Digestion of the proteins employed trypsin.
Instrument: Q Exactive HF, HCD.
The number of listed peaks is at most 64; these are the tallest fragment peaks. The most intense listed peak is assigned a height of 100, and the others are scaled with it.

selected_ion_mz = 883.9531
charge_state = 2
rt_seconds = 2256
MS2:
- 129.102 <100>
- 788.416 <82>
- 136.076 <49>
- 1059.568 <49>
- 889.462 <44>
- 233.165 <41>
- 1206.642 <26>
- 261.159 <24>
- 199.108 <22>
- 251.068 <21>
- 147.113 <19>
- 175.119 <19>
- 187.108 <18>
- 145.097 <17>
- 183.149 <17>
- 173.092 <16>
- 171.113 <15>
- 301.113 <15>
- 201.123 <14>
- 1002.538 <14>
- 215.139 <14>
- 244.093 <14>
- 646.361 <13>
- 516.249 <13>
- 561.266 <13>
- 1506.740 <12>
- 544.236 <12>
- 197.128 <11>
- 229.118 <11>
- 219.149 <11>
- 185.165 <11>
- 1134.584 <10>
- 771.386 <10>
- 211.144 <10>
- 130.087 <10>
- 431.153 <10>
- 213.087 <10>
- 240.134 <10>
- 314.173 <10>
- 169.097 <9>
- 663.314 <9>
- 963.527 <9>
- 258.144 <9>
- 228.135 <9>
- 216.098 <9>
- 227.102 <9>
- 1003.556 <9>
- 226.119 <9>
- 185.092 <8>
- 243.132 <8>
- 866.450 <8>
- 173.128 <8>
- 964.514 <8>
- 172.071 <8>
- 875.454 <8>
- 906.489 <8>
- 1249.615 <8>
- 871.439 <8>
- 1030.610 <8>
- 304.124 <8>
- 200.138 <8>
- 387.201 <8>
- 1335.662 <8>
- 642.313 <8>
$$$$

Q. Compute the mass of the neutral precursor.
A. By the relation M = (m/z − 1.00728) × 2, M is 1765.892 Da.

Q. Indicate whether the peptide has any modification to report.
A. No reportable modification.

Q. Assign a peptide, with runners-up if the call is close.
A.
1. FLGNEFGLTPSTNLEK, 99%

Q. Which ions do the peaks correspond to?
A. 147.113 -> y1 | 788.416 -> y7 | 889.462 -> y8 | 1002.538 -> y9 | 1059.568 -> y10 | 1206.642 -> y11 | 1506.740 -> y14 | 261.159 -> b2 | 561.266 -> b5 | 129.102 -> y1-H2O | 130.087 -> y1-NH3 | 258.144 -> y2-H2O | 771.386 -> y7-NH3 | 544.236 -> b5-NH3 | 233.165 -> a2 | 301.113 -> internal-GNE

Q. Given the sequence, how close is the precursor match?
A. The m/z calculates to 883.9516, so the error is +1.7 ppm.